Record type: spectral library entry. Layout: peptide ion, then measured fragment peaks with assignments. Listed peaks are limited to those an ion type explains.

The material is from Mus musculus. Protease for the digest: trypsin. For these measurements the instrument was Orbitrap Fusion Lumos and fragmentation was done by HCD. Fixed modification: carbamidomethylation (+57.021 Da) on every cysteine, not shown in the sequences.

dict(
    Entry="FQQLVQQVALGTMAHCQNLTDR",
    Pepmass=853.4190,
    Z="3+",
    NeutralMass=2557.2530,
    mass_to_charge=np.array([175.119, 228.134, 242.150, 257.123, 276.134, 356.194, 387.169, 404.192, 758.856, 843.908, 906.412, 963.453, 971.960, 1021.495, 1043.464, 1114.504, 1245.554, 1403.620, 1516.710, 1517.706, 1587.745]),
    ab=np.array([48, 40, 24, 33, 100, 23, 25, 65, 25, 28, 51, 41, 23, 24, 59, 45, 28, 81, 28, 42, 30]),
    label=["y(1)+", "int. VQ", "int. QL", "int. QQ", "b(2)+", "int. VQQ", "b(3)-NH3+", "b(3)+", "y(13)++", "y(15)++", "y(7)+", "y(17)-NH3++", "y(17)++", "y(18)++", "y(8)+", "y(9)+", "y(10)+", "y(12)+", "y(13)+", "y(13)+ isotope", "y(14)+"]
)
Confidence: 0.90